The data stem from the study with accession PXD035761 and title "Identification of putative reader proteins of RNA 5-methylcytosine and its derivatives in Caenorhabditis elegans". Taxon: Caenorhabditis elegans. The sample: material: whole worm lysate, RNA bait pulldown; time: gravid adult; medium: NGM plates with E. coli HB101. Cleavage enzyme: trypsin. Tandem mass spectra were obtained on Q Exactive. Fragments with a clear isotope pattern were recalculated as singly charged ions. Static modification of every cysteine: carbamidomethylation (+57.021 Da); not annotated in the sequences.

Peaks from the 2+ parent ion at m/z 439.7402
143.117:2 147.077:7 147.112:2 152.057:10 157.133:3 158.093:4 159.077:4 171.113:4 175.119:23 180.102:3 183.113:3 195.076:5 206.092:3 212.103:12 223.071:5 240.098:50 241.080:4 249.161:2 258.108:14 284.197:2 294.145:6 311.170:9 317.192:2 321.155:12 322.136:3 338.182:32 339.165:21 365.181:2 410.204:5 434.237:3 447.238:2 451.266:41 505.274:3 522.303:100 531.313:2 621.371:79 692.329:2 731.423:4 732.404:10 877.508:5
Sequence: EQVALYR (99%)
Modifications: none
Chemical formula: C39H63N11O12
Calculated monoisotopic mass: 877.4658 Da
Precursor mass error: +0.1 ppm
Bond coverage: 5 of 6
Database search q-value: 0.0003
From protein: Putative rRNA methyltransferase (CELE_H06I04.3, Q9N5N9)
Location: 686-692
Measured neutral mass: 877.466 Da
Order not fixed by the main ion series: E1-Q2
Annotated peaks: 143.12 internal-VA-28, 158.09 y1-17, 171.11 internal-VA, 175.12 y1, 240.10 b2-18, 241.08 b2-17, 258.11 b2, 284.20 internal-VAL, 321.16 y2-17, 338.18 y2, 339.17 b3-18, 410.20 b4-18, 434.24 y3-17, 451.27 y3, 505.27 y4-17, 522.30 y4, 621.37 y5, 732.40 y6-17